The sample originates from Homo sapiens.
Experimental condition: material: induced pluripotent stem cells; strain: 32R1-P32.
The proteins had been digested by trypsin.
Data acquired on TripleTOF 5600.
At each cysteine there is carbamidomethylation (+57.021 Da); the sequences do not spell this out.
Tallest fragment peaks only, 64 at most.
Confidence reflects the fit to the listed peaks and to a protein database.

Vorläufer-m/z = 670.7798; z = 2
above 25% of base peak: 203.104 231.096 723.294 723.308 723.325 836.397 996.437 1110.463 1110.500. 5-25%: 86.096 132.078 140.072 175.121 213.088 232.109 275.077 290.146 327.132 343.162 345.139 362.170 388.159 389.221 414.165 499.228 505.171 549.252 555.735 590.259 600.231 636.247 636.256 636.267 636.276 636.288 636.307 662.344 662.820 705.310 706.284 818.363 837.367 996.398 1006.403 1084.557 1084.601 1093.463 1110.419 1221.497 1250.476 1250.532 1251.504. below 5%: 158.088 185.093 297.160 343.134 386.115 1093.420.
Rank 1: TENCLSSCVDR [0.99]
Molecular formula: C50H85N17O22S2
Calculated monoisotopic mass: 1339.5496 Da
Mass error: -3.4 ppm
Bond coverage: 9 of 10
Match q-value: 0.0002
Species: Homo sapiens
Observed mass: 1339.545 Da
Order not shown by the fragments: T1-E2
Labelled peaks: 86.096 [immonium L/I], 175.121 [y1], 203.104 [a2], 213.088 [b2-H2O], 231.096 [b2], 290.146 [y2], 327.132 [b3-H2O], 345.139 [b3], 389.221 [y3], 505.171 [b4], 549.252 [y4], 555.735 [y9++], 636.276 [y5], 705.310 [y6-H2O], 706.284 [y6-NH3], 723.308 [y6], 836.397 [y7], 996.437 [y8], 1093.420 [y9-NH3], 1110.463 [y9], 1221.497 [y10-H2O]